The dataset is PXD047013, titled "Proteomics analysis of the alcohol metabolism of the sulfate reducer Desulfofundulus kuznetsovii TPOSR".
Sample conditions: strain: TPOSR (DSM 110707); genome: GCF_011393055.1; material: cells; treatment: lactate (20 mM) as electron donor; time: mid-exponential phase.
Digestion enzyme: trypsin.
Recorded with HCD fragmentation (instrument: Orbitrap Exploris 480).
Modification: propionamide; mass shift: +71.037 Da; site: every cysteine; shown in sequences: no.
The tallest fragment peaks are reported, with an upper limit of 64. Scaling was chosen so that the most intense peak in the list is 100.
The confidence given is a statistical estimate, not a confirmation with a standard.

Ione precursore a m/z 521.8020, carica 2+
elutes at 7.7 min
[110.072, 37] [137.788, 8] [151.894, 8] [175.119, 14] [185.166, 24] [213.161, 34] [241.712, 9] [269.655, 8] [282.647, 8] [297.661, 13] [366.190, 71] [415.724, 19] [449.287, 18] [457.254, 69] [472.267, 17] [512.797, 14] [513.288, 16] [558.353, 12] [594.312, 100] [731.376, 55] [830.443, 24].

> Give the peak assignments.
ion	m/z
Imm-H	110.072
y1	175.119
a2	185.166
b2	213.161
y5++	297.661
y6++	366.190
y7++	415.724
b4	449.287
y4	457.254
y8++	472.267
precursor-H2O++	512.797
precursor-NH3++	513.288
y5	594.312
y6	731.376
y7	830.443

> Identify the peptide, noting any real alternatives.
VLVHHGPQR (prob. 0.99)

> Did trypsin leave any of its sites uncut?
Missed cleavages: none.